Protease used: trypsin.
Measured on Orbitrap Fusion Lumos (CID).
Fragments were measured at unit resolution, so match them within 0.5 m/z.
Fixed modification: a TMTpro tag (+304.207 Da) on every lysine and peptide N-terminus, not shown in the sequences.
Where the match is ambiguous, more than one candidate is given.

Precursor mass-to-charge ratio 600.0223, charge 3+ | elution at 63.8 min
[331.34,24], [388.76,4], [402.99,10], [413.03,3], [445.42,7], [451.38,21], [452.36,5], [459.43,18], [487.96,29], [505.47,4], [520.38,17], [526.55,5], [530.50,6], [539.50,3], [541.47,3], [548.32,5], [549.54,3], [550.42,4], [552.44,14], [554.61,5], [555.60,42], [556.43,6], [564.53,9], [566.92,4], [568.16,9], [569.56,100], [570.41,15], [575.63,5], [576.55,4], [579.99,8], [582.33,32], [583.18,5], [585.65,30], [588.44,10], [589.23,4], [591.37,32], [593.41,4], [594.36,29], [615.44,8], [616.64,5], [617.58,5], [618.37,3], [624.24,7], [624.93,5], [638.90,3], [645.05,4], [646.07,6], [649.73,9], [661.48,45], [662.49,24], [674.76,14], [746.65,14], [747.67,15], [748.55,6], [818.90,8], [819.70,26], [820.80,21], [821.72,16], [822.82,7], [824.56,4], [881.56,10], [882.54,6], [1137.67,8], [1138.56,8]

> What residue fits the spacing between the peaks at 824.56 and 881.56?
Gap: 57.00 | Match: glycine (G) | Residue mass: 57.02

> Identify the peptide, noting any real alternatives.
HSQFIGYPIK
Probability correct: 0.98

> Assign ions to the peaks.
569.56 b7++ | 661.48 y3 | 487.96 b6++ | 594.36 p-H2O+++ | 662.49 y3 13C | 331.34 y3++ | 451.38 y1 | 459.43 b5++ | 674.76 b9++ | 402.99 b4++ | 881.56 y5 | 564.53 y2 | 1137.67 b7 | 882.54 y5 13C | 452.36 y1 13C | 824.56 y4